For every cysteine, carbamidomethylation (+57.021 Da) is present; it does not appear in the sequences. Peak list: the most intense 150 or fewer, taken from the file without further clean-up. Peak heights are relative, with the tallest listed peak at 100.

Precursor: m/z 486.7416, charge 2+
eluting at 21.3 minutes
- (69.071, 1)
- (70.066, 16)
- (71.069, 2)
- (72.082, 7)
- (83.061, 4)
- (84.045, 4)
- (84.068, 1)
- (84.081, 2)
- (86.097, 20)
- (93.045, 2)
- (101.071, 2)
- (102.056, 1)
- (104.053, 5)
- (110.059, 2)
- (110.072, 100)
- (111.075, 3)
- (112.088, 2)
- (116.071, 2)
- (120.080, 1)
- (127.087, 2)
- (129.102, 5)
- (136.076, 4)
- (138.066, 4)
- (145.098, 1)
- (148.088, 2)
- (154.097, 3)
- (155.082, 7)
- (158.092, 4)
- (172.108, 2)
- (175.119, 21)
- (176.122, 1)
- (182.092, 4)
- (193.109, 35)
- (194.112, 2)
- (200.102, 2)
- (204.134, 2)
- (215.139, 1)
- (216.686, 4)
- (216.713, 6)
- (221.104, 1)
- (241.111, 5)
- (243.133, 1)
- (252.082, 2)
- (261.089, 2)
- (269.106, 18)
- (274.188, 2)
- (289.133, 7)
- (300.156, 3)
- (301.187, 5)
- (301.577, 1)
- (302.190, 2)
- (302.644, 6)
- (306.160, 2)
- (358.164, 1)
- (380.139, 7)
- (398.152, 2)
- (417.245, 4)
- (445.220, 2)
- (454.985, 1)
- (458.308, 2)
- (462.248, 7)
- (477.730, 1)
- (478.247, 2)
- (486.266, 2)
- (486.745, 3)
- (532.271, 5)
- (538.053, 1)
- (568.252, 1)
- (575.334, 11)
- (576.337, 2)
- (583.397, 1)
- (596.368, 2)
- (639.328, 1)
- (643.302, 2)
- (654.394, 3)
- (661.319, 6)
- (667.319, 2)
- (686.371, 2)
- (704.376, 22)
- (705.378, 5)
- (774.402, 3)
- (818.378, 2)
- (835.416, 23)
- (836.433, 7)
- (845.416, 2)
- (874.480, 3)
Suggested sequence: HMELGVMR, probability 0.99
Theoretical neutral mass: 971.4681 Da
Explained intensity: 62%
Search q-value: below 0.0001
Measured neutral mass: 971.469 Da
Stretches of unproven order: none
Matched peaks: y1 (175.119); y2 (306.160); y4 (462.248); y5 (575.334); y6 (704.376); y7 (835.416); b2 (269.106); b3 (398.152); b5 (568.252); b6 (667.319); y1-NH3 (158.092); y2-NH3 (289.133); y4-NH3 (445.220); y6-H2O (686.371); b3-H2O (380.139); a2 (241.111); a6 (639.328); p-H2O++ (477.730); p++ (486.745); internal EL-CO (215.139); internal EL (243.133); internal ME (261.089); internal ELG (300.156); imm. V (72.082); imm. E-H2O (84.045); imm. L/I (86.097); imm. E (102.056); imm. M (104.053); imm. H (110.072); imm. R-NH3 (112.088); imm. H M+1 (111.075); y1 M+1 (176.122); y5 M+1 (576.337); y6 M+1 (705.378)

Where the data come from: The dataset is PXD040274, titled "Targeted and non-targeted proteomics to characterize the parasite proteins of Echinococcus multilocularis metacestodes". Sample origin: Echinococcus multilocularis. The study characterises the proteome of in vitro grown Echinococcus multilocularis metacestodes, comparing vesicle tissue, vesicle fluid and conditioned culture medium, plus vesicle fluid from infected mice, and uses targeted proteomics to follow uptake of HA-tagged antigen B subunits. The protease used was trypsin. Fragment ions were generated by HCD.